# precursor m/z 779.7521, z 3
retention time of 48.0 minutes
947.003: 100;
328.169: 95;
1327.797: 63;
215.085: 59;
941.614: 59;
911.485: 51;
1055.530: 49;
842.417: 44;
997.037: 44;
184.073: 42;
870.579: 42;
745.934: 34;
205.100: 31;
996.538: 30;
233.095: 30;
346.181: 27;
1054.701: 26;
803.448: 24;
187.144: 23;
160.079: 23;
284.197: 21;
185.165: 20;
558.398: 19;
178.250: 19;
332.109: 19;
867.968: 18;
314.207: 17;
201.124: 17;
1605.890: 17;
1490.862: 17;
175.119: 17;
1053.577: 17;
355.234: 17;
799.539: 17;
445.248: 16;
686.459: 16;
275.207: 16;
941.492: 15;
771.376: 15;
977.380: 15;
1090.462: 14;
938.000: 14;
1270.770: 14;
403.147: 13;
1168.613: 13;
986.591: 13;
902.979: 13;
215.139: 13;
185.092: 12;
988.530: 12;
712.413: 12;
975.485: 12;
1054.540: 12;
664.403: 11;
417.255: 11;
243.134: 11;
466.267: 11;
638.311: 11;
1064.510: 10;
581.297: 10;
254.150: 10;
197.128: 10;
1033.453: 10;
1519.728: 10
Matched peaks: {"275.207": "y(2)", "558.398": "y(5)", "686.459": "y(6)", "799.539": "y(7)", "870.579": "y(8)", "941.614": "y(9)", "1054.701": "y(10)", "1270.770": "y(12)", "1327.797": "y(13)", "664.403": "y(13)²⁺", "1490.862": "y(14)", "745.934": "y(14)²⁺", "1605.890": "y(15)", "803.448": "y(15)²⁺", "867.968": "y(16)²⁺", "911.485": "y(17)²⁺", "947.003": "y(18)²⁺", "996.538": "y(19)²⁺", "233.095": "b(2)", "346.181": "b(3)", "445.248": "b(4)", "902.979": "y(17)-NH3²⁺", "938.000": "y(18)-H2O²⁺", "215.085": "b(2)-H2O", "328.169": "b(3)-H2O", "205.100": "a(2)", "417.255": "a(4)", "187.144": "int TL-CO", "197.128": "int TL-H2O", "215.139": "int TL", "284.197": "int LVA", "314.207": "int TLV", "332.109": "int SED", "403.147": "int ASED", "997.037": "y(19)²⁺ isotope"}
Potential peptides:
1. MTLVASEDYGDTLAAIQGLLKK (prob. 0.99)
Mods: none; Chemical formula: C103H173N25O34S; Theoretical neutral mass: 2336.2297 Da; Bond coverage: 16 of 21; Organism: Homo sapiens; Order not shown by the fragments: M1-T2, D11-T12, G18-L20

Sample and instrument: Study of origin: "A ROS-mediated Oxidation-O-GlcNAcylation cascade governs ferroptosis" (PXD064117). Sample: Homo sapiens. The sample: material: gel band of OGT protein; extract: SDS-PAGE in-gel trypsin digest. Digestion: trypsin. These are HCD spectra acquired on Orbitrap Fusion Lumos.